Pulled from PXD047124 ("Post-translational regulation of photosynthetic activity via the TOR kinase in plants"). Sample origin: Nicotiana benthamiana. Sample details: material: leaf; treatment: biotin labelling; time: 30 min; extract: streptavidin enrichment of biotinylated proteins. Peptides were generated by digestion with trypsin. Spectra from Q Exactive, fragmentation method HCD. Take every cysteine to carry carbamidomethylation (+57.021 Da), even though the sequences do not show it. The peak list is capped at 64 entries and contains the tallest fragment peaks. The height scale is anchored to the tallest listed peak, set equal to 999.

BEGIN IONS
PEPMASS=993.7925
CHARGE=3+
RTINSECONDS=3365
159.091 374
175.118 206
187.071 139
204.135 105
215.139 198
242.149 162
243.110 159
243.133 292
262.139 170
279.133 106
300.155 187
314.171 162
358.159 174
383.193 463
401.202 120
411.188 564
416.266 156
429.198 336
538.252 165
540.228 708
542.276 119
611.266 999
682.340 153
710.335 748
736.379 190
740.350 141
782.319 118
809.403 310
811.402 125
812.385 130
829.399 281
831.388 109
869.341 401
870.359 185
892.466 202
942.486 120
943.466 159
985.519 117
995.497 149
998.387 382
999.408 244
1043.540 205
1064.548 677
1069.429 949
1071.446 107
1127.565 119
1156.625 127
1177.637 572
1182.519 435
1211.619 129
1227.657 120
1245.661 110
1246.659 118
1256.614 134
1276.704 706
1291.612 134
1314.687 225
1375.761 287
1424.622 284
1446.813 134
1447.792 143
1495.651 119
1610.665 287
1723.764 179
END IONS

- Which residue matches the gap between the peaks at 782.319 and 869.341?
  The gap is 87.022, which matches serine (S), residue mass 87.032.

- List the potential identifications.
  IEDAIESAIQWLDANQLAESDEFEDK, probability 99%

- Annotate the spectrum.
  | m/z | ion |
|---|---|
| 159.091 | immonium W |
| 215.139 | a2 |
| 243.133 | b2 |
| 262.139 | y2 |
| 300.155 | int. DAI |
| 314.171 | int. AIE |
| 358.159 | b3 |
| 401.202 | a4 |
| 411.188 | b4-H2O |
| 429.198 | b4 |
| 538.252 | y4 |
| 542.276 | b5 |
| 740.350 | b7-H2O |
| 782.319 | y6 |
| 829.399 | b8 |
| 869.341 | y7 |
| 942.486 | b9 |
| 998.387 | y8 |
| 1069.429 | y9 |
| 1182.519 | y10 |
| 1256.614 | b11 |
| 1424.622 | y12 |
| 1495.651 | y13 |
| 1610.665 | y14 |
| 1723.764 | y15 |